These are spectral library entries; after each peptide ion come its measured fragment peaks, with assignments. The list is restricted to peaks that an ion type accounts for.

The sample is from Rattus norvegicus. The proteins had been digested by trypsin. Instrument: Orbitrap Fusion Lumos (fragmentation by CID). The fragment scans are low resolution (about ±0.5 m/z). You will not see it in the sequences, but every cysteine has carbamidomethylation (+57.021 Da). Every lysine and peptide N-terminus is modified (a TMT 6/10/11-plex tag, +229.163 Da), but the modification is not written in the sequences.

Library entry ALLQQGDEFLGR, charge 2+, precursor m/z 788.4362
273.2	54	a1
301.3	201	b1
414.3	322	b2
492.3	236	y4
527.4	318	b3
603.3	97	y5-H2O
621.3	999	y5
655.4	383	b4
656.4	69	b4 13C
719.4	140	y6-NH3
755.4	90	a5
779.7	403	parent-H2O(2+)
903.5	55	y8-H2O
904.4	72	y8-NH3
921.4	226	y8
955.5	911	b7
956.6	61	b7 13C
1031.5	74	y9-H2O
1032.5	145	y9-NH3
1049.6	173	y9
1084.6	378	b8
1162.6	287	y10
1231.7	158	b9
1275.7	256	y11
1344.8	65	b10
1401.8	75	b11
Posterior probability: 0.99